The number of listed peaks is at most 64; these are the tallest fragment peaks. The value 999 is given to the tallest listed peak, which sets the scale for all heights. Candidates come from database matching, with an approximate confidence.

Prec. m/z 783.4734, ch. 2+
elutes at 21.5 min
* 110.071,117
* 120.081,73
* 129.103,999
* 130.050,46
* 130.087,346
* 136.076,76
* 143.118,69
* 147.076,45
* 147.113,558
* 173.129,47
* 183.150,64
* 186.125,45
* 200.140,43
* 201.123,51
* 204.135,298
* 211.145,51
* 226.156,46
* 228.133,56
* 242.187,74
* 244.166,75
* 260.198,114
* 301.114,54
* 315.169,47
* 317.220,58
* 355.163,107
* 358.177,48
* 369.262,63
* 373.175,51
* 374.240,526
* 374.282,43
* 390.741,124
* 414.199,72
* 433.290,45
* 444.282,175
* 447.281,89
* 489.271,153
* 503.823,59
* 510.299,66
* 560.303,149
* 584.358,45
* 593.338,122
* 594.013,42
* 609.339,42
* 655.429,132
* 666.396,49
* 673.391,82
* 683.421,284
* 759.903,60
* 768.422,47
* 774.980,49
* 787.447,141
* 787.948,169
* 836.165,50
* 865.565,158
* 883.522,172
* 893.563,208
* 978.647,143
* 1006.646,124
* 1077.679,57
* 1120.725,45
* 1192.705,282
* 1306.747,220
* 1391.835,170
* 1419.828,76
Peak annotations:
147.113,y1 +K
260.198,y2 +I
317.220,y3 +G
374.240,y4 +G
489.271,y5 +D
560.303,y6 +A
673.391,y7 +I
883.522,y9 +PI
369.262,b3 +VLR
584.358,b6 +GTG
683.421,b7 +V
390.741,b8(2+) +P
893.563,b9 +I
447.281,b9(2+)
1006.646,b10 +I
503.823,b10(2+)
1077.679,b11 +A
1192.705,b12 +D
1306.747,b14 +GG
1419.828,b15 +I
129.103,y1-18
130.087,y1-17
242.187,y2-18
510.299,b5-17
666.396,b7-17
655.429,a7
865.565,a9
978.647,a10
1391.835,a15
183.150,PI-28 internal
211.145,PI internal
228.133,GGI internal
301.114,ADGG internal
315.169,GTGV internal
Leading candidate: VLRGTGVPIIADGGIK [0.99]
Modified residues: none; Share of listed intensity explained: 71%; Precursor neutral mass: 1564.932 Da; Residues whose order the peaks leave open: V1-R3, G4-G6

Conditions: The sample is from Nitrospira moscoviensis. Soluble proteins: bead/sonication lysis, TCA precipitation, urea, DTT/IAM, trypsin, high pH RP fractionation (8 fractions). Membranes: French press, ultracentrifugation, DDM solubilisation, LysC/trypsin/chymotrypsin digests, Oasis HLB. Nano-LC DDA on Q Exactive Plus, duplicate injections. Sample details: strain: M-1; genome: NZ_CP011801.1; material: cells; medium: NOB mineral salts medium with nitrite; setting: membrane bioreactor, steady state; extract: membrane protein fraction (DDM solubilised). The peptides result from digestion with trypsin.